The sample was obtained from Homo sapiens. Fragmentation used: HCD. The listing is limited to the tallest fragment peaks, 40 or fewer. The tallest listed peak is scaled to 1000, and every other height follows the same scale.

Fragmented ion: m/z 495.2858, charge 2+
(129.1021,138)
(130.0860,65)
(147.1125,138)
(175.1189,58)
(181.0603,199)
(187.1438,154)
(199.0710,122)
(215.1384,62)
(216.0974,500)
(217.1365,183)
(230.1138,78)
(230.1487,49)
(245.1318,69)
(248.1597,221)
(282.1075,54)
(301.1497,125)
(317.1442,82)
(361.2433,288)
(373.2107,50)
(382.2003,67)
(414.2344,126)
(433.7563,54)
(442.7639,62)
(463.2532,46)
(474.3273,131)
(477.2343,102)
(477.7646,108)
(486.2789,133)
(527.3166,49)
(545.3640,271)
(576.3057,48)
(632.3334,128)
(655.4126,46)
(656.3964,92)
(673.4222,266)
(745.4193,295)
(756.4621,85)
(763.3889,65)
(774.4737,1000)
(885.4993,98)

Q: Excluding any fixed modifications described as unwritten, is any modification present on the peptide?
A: Modifications to report: none.

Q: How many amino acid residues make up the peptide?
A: It has 9 residues.

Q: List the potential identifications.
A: {"SQTQAILTK": "99%"}

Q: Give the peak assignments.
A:
129.10: y1-H2O
130.09: y1-NH3
147.11: y1
187.14: internal LT-CO
199.07: b2-NH3
215.14: internal LT
216.10: b2
230.11: internal QT
230.15: y2-H2O
248.16: y2
301.15: internal TQA
317.14: b3
361.24: y3
414.23: internal TQAI
442.76: y8-H2O(2+)
474.33: y4
486.28: prec-H2O(2+)
545.36: y5
655.41: y6-H2O
656.40: y6-NH3
673.42: y6
756.46: y7-H2O
774.47: y7
885.50: y8-NH3

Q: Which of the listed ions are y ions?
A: y1, y2, y3, y4, y5, y6 and y7.

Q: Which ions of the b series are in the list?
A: b2 and b3.

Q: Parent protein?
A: COP9 signalosome complex subunit 1 (GPS1, Q13098), residues 240 to 248.